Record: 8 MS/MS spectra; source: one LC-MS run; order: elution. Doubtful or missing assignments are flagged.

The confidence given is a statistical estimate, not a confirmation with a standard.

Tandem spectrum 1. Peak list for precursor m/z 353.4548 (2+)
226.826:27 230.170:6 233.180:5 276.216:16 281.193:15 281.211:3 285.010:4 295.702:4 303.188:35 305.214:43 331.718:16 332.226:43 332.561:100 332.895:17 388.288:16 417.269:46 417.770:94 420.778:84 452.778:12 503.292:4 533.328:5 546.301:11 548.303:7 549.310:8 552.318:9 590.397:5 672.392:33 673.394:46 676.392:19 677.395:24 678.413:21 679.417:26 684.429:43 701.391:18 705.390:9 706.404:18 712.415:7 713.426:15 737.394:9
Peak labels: none made
Candidates, best first: not identified

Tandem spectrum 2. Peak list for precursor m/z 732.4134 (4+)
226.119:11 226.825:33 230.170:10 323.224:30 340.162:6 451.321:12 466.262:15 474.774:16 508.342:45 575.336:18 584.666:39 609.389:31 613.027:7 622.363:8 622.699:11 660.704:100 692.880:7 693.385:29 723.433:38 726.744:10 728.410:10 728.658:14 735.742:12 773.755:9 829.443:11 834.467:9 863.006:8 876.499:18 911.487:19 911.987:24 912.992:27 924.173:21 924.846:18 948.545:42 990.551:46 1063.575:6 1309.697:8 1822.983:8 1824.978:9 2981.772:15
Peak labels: none made
Candidates, best first: no confident match

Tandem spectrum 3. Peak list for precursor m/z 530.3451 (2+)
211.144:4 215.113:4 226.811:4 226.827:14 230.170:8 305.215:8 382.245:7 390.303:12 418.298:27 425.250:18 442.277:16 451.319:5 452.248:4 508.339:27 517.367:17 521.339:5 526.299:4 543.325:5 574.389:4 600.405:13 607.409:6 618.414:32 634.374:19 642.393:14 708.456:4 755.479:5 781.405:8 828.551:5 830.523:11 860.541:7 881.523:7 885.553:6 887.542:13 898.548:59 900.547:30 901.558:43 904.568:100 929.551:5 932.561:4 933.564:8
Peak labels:
y4 442.277
y5 +T 543.325
y6 +V 642.393
b1 +[TMTpro]-I 418.298
b2 +V 517.367
b3 +T 618.414
b5 +PL 828.551
y2-NH3 215.113
y4-NH3 425.250
y5-NH3 526.299
b3-H2O 600.405
a1 390.303
p-H2O^2 521.339
cleaved tag 305.215
Candidates, best first:
#1 [TMTpro]-IVTPLGR, 70%
Another precursor seems to contribute: [TMTpro]-LTDM[Oxidation]VTVGK[TMTpro], charge 3, m/z 529.98; its peaks: y1 451.319, y2 508.339, y3 607.409, b3 634.374, y4 708.456, b4 781.405

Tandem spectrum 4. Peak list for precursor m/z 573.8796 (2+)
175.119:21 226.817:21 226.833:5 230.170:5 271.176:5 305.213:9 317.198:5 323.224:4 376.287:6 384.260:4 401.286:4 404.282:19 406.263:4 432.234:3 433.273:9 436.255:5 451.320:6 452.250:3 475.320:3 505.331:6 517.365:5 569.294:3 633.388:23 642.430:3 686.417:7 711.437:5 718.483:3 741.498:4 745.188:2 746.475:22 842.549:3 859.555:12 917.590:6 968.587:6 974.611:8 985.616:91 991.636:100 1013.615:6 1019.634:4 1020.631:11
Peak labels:
y1 +R 175.119
y3 +LI 401.286
y5 +QI 642.430
y6 +V 741.498
b1 +[TMTpro]-T 406.263
b2 +V 505.331
b3 +Q 633.388
b4 +I 746.475
b5 +L 859.555
y2-NH3 271.176
y3-NH3 384.260
a4 718.483
cleaved tag 305.213
Candidates, best first:
#1 [TMTpro]-TVQILIR, 90%
Modifications: a TMTpro tag on the N-terminus; Matched intensity: 25%; Protein: Single-stranded-DNA-specific exonuclease RecJ (recJ, Q6MKZ4); Location: 563-569; Species: Bdellovibrio bacteriovorus

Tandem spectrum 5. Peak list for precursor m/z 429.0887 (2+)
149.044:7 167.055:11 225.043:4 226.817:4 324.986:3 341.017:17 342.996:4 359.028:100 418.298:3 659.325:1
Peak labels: none made
Candidates, best first: none found

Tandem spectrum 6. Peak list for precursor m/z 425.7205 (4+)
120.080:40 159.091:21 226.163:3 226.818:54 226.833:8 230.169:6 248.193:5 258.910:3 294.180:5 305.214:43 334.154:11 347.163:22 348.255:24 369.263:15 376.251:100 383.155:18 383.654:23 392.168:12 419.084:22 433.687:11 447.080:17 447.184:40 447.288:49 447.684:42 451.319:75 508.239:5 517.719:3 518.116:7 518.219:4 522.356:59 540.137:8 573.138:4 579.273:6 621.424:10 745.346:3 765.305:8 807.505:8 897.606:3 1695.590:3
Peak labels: none made
Candidates, best first: no confident match

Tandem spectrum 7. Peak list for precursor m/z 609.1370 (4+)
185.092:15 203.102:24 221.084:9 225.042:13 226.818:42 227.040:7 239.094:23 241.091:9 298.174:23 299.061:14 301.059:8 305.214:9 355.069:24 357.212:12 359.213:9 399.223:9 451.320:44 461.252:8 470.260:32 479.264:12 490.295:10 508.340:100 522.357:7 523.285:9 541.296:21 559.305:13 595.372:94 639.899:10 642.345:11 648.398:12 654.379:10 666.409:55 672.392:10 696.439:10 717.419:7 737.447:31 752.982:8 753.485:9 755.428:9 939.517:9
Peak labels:
y1 +K[TMTpro] 451.320
y3 +HE 717.419
y3^2 359.213
b6^2 639.899
b7^2 +I 696.439
b8^2 +L 752.982
cleaved tag 305.214
b8^2 isotope 753.485
Candidates, best first:
#1 [TMTpro]-EIIK[TMTpro]EGILLVHEK[TMTpro], 55%

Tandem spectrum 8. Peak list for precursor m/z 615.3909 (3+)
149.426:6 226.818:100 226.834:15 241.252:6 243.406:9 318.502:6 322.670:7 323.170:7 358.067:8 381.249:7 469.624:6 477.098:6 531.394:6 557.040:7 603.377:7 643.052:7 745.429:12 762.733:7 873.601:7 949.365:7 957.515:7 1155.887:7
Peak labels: none made
Candidates, best first: unknown

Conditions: Species: Bdellovibrio bacteriovorus HD100. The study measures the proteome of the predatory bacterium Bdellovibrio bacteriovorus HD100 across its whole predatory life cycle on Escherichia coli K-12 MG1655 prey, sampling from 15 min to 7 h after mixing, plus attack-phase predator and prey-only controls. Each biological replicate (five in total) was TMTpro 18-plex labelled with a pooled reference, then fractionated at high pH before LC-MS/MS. The sample: strain: HD100 and K-12 MG1655; material: cell pellet; genotype: wild type; medium: Ca/HEPES buffer. Peptides were generated by digestion with trypsin. Instrument | Orbitrap Fusion Lumos.